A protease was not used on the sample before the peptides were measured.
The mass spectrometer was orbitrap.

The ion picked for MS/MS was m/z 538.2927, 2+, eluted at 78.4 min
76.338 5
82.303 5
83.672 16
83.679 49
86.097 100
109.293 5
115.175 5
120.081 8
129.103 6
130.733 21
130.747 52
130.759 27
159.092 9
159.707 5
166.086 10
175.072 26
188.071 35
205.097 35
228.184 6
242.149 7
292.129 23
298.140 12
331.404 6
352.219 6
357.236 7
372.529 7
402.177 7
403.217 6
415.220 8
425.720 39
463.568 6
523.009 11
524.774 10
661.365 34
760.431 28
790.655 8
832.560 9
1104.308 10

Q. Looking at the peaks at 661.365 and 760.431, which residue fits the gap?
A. For a gap of 99.066, the match is valine (V), with residue mass 99.068.

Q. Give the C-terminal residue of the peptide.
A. W = tryptophan.

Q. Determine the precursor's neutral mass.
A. 1074.571 Da, calculated as (m/z − 1.00728) × 2.

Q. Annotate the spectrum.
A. 86.097 (immonium L/I) | 159.092 (immonium W) | 175.072 (a2+) | 205.097 (y1+) | 242.149 (int IQ) | 292.129 (y2+) | 298.140 (b3-H2O+) | 402.177 (y3-H2O+) | 415.220 (b4+) | 661.365 (y5+) | 760.431 (y6+)

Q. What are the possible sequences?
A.
* DSIVKIQSW - 0.99